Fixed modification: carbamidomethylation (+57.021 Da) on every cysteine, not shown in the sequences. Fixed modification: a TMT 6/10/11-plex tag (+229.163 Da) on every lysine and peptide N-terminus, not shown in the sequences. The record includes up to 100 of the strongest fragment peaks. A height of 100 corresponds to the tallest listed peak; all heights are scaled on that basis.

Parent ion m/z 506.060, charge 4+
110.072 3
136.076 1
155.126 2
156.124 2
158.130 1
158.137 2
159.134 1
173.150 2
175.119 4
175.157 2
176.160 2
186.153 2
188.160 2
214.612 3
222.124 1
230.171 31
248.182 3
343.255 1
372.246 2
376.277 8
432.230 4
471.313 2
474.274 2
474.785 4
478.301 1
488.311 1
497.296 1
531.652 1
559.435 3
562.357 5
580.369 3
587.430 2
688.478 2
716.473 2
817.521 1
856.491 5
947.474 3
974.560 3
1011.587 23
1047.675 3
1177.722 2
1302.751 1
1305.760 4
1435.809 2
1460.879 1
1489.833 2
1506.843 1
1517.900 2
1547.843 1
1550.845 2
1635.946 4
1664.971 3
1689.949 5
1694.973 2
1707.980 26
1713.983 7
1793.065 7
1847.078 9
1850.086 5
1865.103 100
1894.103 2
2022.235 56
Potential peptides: {"KEEEQKWK": "fairly confident, 90%"}
Modified residues: only the fixed ones | Theoretical neutral mass: 2020.2129 Da | Taxon: Homo sapiens | Observed mass: 2020.211 Da
What each peak is:
tag ion	230.171
y1	376.277
a1	559.435
y2	562.357
b1	587.430
a2	688.478
b2	716.473
a3	817.521
b4	974.560
y4	1047.675
y6	1305.760

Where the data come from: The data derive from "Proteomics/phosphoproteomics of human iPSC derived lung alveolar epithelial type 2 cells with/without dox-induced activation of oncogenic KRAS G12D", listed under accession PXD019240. The sample was taken from Homo sapiens. Proteolysis was carried out with trypsin. The measurements were made on Q Exactive HF-X. Fragments with a clear isotope pattern were recalculated as singly charged ions.